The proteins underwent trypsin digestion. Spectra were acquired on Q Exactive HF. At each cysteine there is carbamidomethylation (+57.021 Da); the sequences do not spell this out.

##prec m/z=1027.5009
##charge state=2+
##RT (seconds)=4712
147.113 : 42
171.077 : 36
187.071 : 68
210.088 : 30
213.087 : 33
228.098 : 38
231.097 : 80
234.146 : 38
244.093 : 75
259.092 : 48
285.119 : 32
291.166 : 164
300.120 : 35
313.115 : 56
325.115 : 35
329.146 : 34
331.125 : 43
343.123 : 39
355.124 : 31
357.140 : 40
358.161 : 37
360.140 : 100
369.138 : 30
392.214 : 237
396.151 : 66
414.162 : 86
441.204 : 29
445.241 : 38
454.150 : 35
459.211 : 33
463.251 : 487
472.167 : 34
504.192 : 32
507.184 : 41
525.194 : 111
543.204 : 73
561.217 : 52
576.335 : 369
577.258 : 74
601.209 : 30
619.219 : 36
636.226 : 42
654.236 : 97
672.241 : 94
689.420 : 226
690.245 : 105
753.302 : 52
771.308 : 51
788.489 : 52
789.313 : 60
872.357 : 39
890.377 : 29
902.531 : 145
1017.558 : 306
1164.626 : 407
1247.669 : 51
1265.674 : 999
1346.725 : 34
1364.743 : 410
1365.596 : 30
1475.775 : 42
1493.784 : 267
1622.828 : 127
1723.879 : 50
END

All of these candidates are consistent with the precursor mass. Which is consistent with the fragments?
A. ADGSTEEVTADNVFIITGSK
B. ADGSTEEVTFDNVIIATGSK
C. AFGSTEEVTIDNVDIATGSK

B, i.e. ADGSTEEVTFDNVIIATGSK. The b and y ions that match come to 17 for A, 21 for B and 6 for C.

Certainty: 99%
Matched peaks: 147.113 y(1), 187.071 b(2), 213.087 internal-TE-H2O, 231.097 internal-TE, 234.146 y(2), 244.093 b(3), 259.092 internal-EE, 291.166 y(3), 313.115 b(4)-H2O, 329.146 internal-DNV, 331.125 b(4), 358.161 internal-EEV, 360.140 internal-TEE, 392.214 y(4), 414.162 b(5)-H2O, 445.241 y(5)-H2O, 459.211 internal-TEEV, 463.251 y(5), 543.204 b(6)-H2O, 561.217 b(6), 576.335 y(6), 672.241 b(7)-H2O, 689.420 y(7), 771.308 b(8)-H2O, 788.489 y(8), 872.357 b(9)-H2O, 890.377 b(9), 902.531 y(9), 1017.558 y(10), 1164.626 y(11), 1247.669 y(12)-H2O, 1265.674 y(12), 1346.725 y(13)-H2O, 1364.743 y(13), 1475.775 y(14)-H2O, 1493.784 y(14), 1622.828 y(15), 1723.879 y(16)